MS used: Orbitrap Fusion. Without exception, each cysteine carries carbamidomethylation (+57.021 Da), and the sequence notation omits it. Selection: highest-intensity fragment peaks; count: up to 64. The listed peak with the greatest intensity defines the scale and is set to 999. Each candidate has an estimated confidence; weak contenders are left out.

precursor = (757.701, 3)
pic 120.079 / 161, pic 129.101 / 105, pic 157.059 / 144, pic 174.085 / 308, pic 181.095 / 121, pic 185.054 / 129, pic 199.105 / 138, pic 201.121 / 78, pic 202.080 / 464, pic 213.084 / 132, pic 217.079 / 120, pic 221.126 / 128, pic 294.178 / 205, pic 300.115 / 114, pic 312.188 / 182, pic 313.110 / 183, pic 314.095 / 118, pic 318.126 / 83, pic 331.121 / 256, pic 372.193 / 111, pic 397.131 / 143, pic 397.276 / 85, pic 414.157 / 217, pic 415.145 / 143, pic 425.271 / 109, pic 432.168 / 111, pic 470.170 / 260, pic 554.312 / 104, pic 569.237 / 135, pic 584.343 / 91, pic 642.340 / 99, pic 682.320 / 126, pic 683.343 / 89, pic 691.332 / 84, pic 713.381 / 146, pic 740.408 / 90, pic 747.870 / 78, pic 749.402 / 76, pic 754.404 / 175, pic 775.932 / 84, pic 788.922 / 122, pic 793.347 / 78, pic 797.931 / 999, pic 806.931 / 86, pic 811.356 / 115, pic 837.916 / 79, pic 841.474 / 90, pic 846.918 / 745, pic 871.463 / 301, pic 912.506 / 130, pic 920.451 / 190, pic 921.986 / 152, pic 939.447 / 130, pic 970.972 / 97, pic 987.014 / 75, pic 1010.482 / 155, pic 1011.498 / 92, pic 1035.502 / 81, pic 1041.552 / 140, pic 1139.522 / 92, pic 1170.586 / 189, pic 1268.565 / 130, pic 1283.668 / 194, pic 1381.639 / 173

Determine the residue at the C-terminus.
Serine, symbol S.

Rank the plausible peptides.
NSETFPTILEEAKELVGRAS[Phospho], probability 99%

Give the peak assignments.
* 120.079 = immonium F
* 174.085 = a2
* 181.095 = internal PT-H2O
* 185.054 = b2-NH3
* 199.105 = internal PT
* 202.080 = b2
* 217.079 = internal SE
* 294.178 = internal PTI-H2O
* 300.115 = internal SET-H2O
* 312.188 = internal PTI
* 313.110 = b3-H2O
* 314.095 = b3-NH3
* 318.126 = internal SET
* 331.121 = b3
* 372.193 = y4-H3PO4
* 414.157 = b4-H2O
* 415.145 = b4-NH3
* 425.271 = internal PTIL
* 432.168 = b4
* 470.170 = y4
* 554.312 = internal PTILE
* 569.237 = y5
* 584.343 = y6-H3PO4
* 642.340 = y12-H3PO4^2
* 682.320 = y6
* 683.343 = internal PTILEE
* 691.332 = y12^2
* 713.381 = y7-H3PO4
* 747.870 = y13^2
* 749.402 = y14-H3PO4^2
* 793.347 = y7-H2O
* 797.931 = y15-H3PO4^2
* 811.356 = y7
* 837.916 = y15-H2O^2
* 841.474 = y8-H3PO4
* 846.918 = y15^2
* 871.463 = y16-H3PO4^2
* 912.506 = y9-H3PO4
* 920.451 = y16^2
* 921.986 = y17-H3PO4^2
* 939.447 = y8
* 970.972 = y17^2
* 1010.482 = y9
* 1011.498 = y9 M+1
* 1035.502 = y18^2
* 1041.552 = y10-H3PO4
* 1139.522 = y10
* 1170.586 = y11-H3PO4
* 1268.565 = y11
* 1283.668 = y12-H3PO4
* 1381.639 = y12